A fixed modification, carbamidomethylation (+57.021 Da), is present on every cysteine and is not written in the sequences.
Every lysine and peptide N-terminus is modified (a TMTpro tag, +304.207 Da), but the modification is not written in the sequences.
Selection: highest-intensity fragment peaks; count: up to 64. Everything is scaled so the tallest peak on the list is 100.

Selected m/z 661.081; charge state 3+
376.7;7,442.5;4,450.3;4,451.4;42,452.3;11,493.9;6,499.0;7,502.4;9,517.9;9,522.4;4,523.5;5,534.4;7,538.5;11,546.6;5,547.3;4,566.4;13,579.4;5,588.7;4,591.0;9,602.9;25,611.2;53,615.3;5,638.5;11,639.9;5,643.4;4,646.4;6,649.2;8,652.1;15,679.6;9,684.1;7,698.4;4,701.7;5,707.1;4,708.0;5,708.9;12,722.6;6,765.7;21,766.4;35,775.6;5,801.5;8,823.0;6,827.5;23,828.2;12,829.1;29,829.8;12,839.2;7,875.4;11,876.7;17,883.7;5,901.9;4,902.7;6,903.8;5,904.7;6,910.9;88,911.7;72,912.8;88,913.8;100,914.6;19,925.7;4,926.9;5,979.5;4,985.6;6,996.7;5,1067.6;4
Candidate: FYGELALKK
Confidence: fairly confident
Formula: C76[13C]21H156N14[15N]6O22 | Calculated mass: 1980.2230 Da | Bonds covered: 6 of 8 | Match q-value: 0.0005 | Protein: DNA-dependent protein kinase catalytic subunit (PRKDC, P78527) | Position in protein: 156-164 | Neutral mass: 1980.221 Da | Residues the ladder does not order: G3-E4, L5-A6
Fragment matches: y1+ (451.4), y5++ (591.0), b2+ (615.3), y7++ (684.1), y8++ (765.7), b8++ (766.4), b4+ (801.5), y2+ (883.7), b6+ (985.6), y3+ (996.7)

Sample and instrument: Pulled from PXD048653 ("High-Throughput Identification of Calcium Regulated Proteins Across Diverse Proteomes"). The sample was obtained from Homo sapiens. Sample details: strain: HEK293T; material: cell lysate, soluble fraction after heating; treatment: thermal gradient 42-62 °C (PISA); fraction: 3. The proteins were cleaved with trypsin. Instrument used: Orbitrap Eclipse. Fragmentation used: CID. Low-resolution MS/MS; allow 0.5 m/z on fragment masses.